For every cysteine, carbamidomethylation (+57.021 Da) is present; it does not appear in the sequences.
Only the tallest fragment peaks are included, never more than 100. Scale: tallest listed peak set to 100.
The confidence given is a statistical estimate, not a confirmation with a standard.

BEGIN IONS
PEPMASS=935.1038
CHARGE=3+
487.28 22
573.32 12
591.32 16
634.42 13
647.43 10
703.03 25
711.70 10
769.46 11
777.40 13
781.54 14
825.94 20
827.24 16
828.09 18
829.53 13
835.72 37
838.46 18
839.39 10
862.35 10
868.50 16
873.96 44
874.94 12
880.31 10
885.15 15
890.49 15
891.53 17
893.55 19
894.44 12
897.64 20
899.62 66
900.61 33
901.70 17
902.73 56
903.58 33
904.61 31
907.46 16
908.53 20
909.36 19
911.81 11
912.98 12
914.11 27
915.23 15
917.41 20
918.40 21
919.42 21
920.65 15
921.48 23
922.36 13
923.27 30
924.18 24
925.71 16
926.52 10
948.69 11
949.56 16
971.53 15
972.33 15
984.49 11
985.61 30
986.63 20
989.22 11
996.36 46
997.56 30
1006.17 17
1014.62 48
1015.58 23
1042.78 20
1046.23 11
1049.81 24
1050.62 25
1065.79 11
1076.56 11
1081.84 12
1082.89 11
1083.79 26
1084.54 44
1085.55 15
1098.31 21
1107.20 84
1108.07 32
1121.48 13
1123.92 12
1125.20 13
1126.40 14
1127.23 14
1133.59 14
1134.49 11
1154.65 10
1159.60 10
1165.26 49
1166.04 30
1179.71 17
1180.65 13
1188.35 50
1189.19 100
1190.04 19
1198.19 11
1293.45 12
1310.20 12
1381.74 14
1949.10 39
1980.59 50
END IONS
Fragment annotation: 1107.20 [y20++]; 899.62 [y16++]; 1188.35 [y21++]; 1014.62 [y18++]; 996.36 [y10]; 873.96 [y23+++]; 835.72 [y22+++ or b14++]; 997.56 [y10 isotope]; 921.48 [y9-H2O]; 487.28 [y5]; 825.94 [y15++]; 897.64 [y24+++]; 838.46 [y8]; 907.46 [b8]; 591.32 [b5]; 890.49 [b8-NH3 or y16-H2O++]; 1381.74 [b12]; 1133.59 [y11]; 781.54 [y7]; 634.42 [y6]; 922.36 [y9-H2O isotope]; 573.32 [b5-H2O]; 1310.20 [y23++]; 1293.45 [y12]; 1134.49 [y11 isotope]; 769.46 [y14++]; 711.70 [y13++]; 647.43 [y12++]; 839.39 [y8 isotope]
Rank 1: LADKYNAMVFIDECHGTGFFGPTGR 0.99
Chemical formula: C125H183N33O37S2 | Theoretical neutral mass: 2802.2894 Da | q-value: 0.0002 | Stretches of unproven order: D3-K4, N6-A7, G16-T17, G21-R25

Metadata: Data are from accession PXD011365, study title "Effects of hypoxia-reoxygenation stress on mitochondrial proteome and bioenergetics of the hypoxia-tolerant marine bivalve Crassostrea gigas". This sample is of Magallana gigas origin. Sample details: material: gill mitochondria; extract: phosphoprotein-enriched mitochondrial proteins. Protease: trypsin. Fragments were measured at unit resolution, so match them within 0.5 m/z.